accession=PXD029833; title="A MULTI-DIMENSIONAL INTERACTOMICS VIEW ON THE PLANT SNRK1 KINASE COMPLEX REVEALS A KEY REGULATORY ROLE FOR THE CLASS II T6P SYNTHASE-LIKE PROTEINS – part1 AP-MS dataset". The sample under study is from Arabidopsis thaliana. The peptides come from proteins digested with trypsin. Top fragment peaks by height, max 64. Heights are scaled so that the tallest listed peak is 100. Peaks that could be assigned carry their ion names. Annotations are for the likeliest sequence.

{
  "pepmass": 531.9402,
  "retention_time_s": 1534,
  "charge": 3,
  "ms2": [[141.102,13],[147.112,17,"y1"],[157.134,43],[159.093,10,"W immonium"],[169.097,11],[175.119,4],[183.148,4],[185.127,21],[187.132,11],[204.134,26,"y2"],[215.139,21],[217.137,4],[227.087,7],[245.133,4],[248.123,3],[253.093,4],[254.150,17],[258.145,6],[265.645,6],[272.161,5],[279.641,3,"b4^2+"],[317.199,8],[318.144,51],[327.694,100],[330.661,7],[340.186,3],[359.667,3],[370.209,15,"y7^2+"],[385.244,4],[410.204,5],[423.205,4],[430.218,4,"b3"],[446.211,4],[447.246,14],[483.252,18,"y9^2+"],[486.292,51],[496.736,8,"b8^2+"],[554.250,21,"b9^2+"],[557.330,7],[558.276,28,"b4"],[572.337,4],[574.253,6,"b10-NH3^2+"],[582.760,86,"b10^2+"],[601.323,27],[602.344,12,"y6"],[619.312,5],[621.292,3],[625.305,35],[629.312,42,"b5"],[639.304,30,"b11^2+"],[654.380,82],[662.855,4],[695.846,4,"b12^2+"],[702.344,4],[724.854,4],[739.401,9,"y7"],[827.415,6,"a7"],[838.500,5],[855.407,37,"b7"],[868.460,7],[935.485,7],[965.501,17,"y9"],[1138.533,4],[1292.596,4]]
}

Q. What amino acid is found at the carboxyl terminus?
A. K = lysine.

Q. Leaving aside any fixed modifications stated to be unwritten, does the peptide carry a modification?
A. No modifications to list.

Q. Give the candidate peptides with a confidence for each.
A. RSWQAPEHDGLLGK
Posterior probability: 99%

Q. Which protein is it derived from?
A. A_IG002N01.4 protein (A_IG002N01.4, O04604), residues 181 to 194 (shared; other genes: 6).

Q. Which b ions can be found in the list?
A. b3, b4, b5, b7, b8, b9, b10, b11 and b12.

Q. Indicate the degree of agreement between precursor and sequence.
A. The deviation from the calculated m/z of 531.9426 is -4.5 ppm.